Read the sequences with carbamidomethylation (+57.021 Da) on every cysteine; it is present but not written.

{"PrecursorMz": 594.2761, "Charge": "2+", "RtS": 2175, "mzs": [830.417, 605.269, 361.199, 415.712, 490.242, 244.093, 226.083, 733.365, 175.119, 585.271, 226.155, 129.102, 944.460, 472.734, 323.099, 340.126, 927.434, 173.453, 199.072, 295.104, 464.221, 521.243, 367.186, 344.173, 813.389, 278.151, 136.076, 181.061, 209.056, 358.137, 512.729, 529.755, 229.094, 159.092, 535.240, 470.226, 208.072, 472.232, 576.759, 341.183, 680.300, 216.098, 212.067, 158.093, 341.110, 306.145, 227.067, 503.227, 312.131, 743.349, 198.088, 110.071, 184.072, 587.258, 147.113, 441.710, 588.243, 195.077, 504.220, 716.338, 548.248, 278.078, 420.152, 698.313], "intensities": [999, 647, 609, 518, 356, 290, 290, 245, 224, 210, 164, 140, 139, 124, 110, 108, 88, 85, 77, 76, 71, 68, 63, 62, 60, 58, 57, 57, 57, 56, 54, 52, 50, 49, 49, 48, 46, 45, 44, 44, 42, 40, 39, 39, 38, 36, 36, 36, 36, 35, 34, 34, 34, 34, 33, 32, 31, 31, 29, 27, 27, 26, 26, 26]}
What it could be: {"ENNPKDEWR": "99%"}
Modifications: none
Formula: C50H74N16O18
Calculated monoisotopic mass: 1186.5367 Da
Precursor error: +0.8 ppm
Protein: DUF4367 domain-containing protein (HMPREF0397_0605, D5RBM0)
Protein positions: 205-213
Protein's organism: Fusobacterium nucleatum
Marked peaks: y6 830.417, y4 605.269, y2 361.199, y6 2+ 415.712, y3 490.242, b2 244.093, b2-H2O 226.083, y5 733.365, y1 175.119, p-H2O 2+ 585.271, internal-PK 226.155, y7 944.460, y7 2+ 472.734, b3-H2O 340.126, y7-NH3 927.434, y7-NH3 2+ 464.221, y8-NH3 2+ 521.243, y5 2+ 367.186, y2-NH3 344.173, y6-NH3 813.389, b3 358.137, y8 2+ 529.755, internal-NN 229.094, W immonium 159.092, internal-PKDE 470.226, y3-H2O 472.232, internal-PKD 341.183, b6-H2O 680.300, a2 216.098, y1-NH3 158.093, b3-NH3 341.110, b2-NH3 227.067, y4-H2O 587.258, y4-NH3 588.243, y5-NH3 716.338, b6 698.313

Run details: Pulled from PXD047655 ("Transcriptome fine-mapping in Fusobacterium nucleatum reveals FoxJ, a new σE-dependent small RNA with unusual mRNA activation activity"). Species: Fusobacterium nucleatum subsp. nucleatum ATCC 23726. For digestion, trypsin was used. Spectra were acquired by HCD fragmentation; the instrument was Orbitrap Fusion.